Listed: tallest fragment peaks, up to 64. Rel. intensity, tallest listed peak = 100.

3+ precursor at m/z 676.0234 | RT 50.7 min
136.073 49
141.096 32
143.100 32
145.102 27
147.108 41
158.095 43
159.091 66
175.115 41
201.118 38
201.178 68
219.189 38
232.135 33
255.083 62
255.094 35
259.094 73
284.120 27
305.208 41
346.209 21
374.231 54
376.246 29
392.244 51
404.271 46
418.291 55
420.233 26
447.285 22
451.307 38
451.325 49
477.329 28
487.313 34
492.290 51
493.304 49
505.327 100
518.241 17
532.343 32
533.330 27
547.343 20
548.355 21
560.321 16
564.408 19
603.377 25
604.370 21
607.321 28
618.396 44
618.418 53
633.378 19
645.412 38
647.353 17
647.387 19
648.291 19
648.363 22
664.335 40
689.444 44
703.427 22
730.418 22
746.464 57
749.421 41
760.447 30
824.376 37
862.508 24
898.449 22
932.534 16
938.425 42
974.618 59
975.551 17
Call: [iTRAQ8plex]-SILAGLDLNC[Carbamidomethyl]GN[Deamidated]FLGR at M+1
Confidence: medium
Neutral mass: 2025.048 Da (M+1 peak)
Fragment assignments:
| m/z | ion |
|---|---|
| 505.327 | b2 |
| 746.464 | b5 |
| 618.418 | b3 |
| 492.290 | y4 |
| 392.244 | b1 |
| 689.444 | b4 |
| 158.095 | y1-NH3 |
| 938.425 | y8 |
| 664.335 | y6 |
| 824.376 | y7 |
| 487.313 | b2-H2O |
| 477.329 | a2 |
| 607.321 | y5 |

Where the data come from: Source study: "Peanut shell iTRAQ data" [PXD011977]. Sample species: Arachis hypogaea. Digest: trypsin. Instrument used: TripleTOF 5600.